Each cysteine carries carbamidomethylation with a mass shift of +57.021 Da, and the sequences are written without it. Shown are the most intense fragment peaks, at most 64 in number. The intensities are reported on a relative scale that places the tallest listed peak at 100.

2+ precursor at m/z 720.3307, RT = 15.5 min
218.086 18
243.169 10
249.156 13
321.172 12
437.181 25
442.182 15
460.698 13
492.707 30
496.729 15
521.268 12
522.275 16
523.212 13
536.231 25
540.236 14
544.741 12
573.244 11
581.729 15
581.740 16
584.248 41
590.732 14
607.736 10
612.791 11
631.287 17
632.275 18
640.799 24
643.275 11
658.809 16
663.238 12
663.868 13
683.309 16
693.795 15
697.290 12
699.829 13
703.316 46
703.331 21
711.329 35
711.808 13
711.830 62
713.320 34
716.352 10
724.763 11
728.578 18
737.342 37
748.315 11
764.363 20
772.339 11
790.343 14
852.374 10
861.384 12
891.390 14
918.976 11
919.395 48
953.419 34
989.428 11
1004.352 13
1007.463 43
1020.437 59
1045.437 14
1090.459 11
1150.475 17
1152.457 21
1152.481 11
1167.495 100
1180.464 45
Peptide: RCGLTDSETCLK
Confidence: confident
Close rivals: none
Mods: only the fixed ones | Chemical formula: C56H98N18O22S2 | Bond coverage: 7 of 11 | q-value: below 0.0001 | From protein: Mucin-5AC (MUC5AC, P98088) | Organism: Homo sapiens | Observed mass: 1438.647 Da
Labelled peaks:
521.268: y4
737.342: y6
852.374: y7
953.419: y8
703.316: b6
790.343: b7
919.395: b8
1020.437: b9
1180.464: b10
590.732: b10^2
243.169: y2-17
772.339: b7-18
581.740: b10-18^2
891.390: a8
711.329: p-18^2
711.830: p-17^2

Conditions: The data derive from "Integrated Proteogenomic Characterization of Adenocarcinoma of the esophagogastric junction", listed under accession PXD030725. Organism: Homo sapiens. Recorded for this sample: material: esophagogastric junction tissue. Peptides were generated by digestion with trypsin. The spectra were recorded on autoflex.